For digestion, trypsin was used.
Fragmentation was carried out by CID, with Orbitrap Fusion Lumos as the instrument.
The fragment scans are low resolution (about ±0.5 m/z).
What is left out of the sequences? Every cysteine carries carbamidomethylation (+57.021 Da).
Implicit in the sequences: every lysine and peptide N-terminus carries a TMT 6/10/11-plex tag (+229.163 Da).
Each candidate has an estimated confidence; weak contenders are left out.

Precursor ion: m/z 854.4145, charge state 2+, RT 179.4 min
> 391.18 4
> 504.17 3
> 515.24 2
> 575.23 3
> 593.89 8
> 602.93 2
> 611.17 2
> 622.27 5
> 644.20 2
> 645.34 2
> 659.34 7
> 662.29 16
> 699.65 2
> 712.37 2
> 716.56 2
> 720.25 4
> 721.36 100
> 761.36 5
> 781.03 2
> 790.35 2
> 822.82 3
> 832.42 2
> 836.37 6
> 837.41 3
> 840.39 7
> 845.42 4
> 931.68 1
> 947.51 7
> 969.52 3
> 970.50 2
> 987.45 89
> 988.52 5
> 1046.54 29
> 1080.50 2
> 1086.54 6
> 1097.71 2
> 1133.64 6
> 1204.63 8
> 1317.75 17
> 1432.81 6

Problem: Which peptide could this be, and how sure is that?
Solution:
- DNYVPEVSALDQE [99%]

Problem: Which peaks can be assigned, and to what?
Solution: [(391.18, "y3"), (504.17, "y4"), (575.23, "y5"), (662.29, "y6"), (761.36, "y7"), (987.45, "y9"), (1086.54, "y10"), (622.27, "b3"), (721.36, "b4"), (947.51, "b6"), (1046.54, "b7"), (1133.64, "b8"), (1204.63, "b9"), (1317.75, "b10"), (1432.81, "b11"), (969.52, "y9-H2O"), (845.42, "precursor-H2O^2"), (988.52, "y9 13C")]